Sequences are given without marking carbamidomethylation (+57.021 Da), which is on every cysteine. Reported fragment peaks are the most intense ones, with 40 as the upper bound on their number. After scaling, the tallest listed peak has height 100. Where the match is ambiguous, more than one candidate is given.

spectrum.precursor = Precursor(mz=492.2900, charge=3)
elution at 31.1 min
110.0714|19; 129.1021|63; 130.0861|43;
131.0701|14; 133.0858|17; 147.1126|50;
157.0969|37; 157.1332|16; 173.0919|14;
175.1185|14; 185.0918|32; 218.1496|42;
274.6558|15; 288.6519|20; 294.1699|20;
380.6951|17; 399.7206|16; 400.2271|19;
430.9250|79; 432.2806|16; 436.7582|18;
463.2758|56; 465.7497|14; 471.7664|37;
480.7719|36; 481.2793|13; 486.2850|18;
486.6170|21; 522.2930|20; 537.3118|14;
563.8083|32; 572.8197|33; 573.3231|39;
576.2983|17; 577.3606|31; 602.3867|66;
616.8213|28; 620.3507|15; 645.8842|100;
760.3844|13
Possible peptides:
1. SPHRPNAIGLTLAK (0.99)
Mods: none | Elemental formula: C65H111N21O18 | Calculated mass: 1473.8416 Da | Precursor mass error: +4.5 ppm | Matched intensity: 72% | Backbone bonds with an ion: 10 of 13 | Protein: tRNA (adenine(37)-N6)-methyltransferase (TRMO, Q9BU70) | Residues: 118-131 | Observed mass: 1473.848 Da
Ion assignments:
110.0714	imm. H
129.1021	y1-H2O
130.0861	y1-NH3
147.1126	y1
157.0969	a2
185.0918	b2
218.1496	y2
380.6951	b7^2+
430.9250	y12^3+
432.2806	y4
463.2758	y13^3+
465.7497	b9^2+
486.2850	parent-H2O^3+
486.6170	parent-NH3^3+
522.2930	b10^2+
563.8083	b11-H2O^2+
572.8197	b11^2+
573.3231	b11^2+ isotope
577.3606	y11^2+
602.3867	y6
620.3507	b12-H2O^2+
645.8842	y12^2+
760.3844	b7

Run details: The biological source of the sample is Homo sapiens. Proteins were cut into peptides with trypsin. The spectra were recorded with HCD fragmentation.